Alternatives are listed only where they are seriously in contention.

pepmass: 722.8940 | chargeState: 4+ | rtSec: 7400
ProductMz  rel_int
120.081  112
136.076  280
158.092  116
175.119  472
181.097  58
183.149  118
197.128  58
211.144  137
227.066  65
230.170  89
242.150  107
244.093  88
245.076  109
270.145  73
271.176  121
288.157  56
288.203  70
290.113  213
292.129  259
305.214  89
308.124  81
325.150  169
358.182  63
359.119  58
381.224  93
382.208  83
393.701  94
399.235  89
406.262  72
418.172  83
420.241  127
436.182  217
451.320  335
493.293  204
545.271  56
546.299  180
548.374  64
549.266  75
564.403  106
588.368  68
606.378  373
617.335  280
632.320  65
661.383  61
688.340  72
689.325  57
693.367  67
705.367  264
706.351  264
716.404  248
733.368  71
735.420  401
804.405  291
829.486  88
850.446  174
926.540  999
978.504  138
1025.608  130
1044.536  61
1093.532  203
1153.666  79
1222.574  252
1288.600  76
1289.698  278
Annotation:
m/z 158.092: y1-17
m/z 175.119: y1
m/z 183.149: int(PL-28)
m/z 197.128: int(VP)
m/z 211.144: int(PL)
m/z 227.066: int(ED-18)
m/z 242.150: int(LQ)
m/z 244.093: int(DQ)
m/z 245.076: int(ED)
m/z 270.145: int(LSS-18)
m/z 288.157: int(LSS)
m/z 305.214: whole tag
m/z 359.119: int(DQD)
m/z 406.262: b1
m/z 493.293: b2
m/z 546.299: y5
m/z 588.368: b3-18
m/z 606.378: b3
m/z 617.335: y6
m/z 716.404: y7
m/z 735.420: b4
m/z 829.486: y8
m/z 850.446: b5
m/z 926.540: y9
m/z 978.504: b6
m/z 1025.608: y10
m/z 1093.532: b7
m/z 1153.666: y11
m/z 1222.574: b8
Proposed peptide: [+304.2071]-TSIEDQDELSSLLQVPLVAGTVNR - 0.99
PTMs: a TMTpro tag on the N-terminus; Theoretical neutral mass: 2887.5463 Da; Precursor error: +0.2 ppm; Matched intensity: 54%; Backbone bonds with an ion: 16 of 23; Protein match: Eukaryotic translation initiation factor 6 (Eif6, O55135); Location: 165-188; Neutral mass: 2887.547 Da

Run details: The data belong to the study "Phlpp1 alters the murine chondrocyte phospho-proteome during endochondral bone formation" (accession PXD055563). Species: Mus musculus. The sample: material: chondrocytes; extract: total protein (unenriched); fraction: 04. Protease for the digest: trypsin. The instrument in this experiment was Orbitrap Fusion Lumos.